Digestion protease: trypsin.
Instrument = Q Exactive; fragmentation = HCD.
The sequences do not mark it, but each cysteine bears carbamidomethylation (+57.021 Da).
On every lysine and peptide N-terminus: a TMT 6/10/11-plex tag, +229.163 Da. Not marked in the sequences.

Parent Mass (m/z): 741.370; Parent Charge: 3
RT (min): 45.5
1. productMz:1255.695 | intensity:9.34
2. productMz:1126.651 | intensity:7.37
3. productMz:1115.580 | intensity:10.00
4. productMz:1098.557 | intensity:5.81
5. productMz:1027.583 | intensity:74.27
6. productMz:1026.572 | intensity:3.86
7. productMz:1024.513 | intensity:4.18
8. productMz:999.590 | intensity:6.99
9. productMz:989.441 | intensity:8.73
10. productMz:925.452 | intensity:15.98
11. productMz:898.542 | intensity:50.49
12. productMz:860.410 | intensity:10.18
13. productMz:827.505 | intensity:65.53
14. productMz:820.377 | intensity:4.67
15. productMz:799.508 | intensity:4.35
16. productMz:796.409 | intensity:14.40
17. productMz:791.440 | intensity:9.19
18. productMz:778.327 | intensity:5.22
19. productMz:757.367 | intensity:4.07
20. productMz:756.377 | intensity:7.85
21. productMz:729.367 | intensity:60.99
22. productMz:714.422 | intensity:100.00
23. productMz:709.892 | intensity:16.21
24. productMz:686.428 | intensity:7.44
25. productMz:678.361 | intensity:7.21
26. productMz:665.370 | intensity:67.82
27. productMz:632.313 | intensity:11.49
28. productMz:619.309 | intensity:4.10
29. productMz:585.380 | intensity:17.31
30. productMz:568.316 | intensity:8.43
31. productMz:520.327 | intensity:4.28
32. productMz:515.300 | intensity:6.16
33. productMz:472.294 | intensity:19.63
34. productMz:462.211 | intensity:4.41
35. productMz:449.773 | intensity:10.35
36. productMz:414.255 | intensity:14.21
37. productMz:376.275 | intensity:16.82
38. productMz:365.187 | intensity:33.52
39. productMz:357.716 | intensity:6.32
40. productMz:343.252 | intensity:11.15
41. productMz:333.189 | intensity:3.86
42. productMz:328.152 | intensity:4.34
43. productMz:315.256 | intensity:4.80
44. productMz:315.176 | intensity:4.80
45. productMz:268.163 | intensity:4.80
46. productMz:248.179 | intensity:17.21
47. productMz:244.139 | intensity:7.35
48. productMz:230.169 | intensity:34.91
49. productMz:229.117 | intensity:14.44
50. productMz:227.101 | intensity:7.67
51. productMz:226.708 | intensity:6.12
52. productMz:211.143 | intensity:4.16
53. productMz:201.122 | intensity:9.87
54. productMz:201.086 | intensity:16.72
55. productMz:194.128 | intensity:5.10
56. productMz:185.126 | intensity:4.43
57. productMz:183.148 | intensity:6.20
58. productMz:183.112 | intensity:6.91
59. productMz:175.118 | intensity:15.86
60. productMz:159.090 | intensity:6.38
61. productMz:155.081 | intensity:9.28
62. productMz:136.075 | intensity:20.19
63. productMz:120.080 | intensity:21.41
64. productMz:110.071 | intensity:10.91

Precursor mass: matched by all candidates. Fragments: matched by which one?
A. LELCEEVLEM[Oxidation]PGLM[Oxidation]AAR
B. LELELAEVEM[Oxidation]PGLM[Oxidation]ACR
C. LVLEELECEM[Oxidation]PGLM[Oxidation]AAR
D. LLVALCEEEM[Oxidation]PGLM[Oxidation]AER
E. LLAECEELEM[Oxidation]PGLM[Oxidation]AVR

LELELAEVEM[Oxidation]PGLM[Oxidation]ACR, choice B. Totals of matched b and y ions: 4 for A, 11 for B, 2 for C, 2 for D and 2 for E.

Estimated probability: 99%
Identified fragments: 175.12: y1; 230.17: tag ion; 268.16: int PGL; 315.26: a1; 343.25: b1; 472.29: b2; 585.38: b3; 686.43: a4; 714.42: b4; 756.38: y7-CH4SO; 799.51: a5; 820.38: y7; 827.51: b5; 898.54: b6; 999.59: a7; 1027.58: b7; 1126.65: b8; 1255.70: b9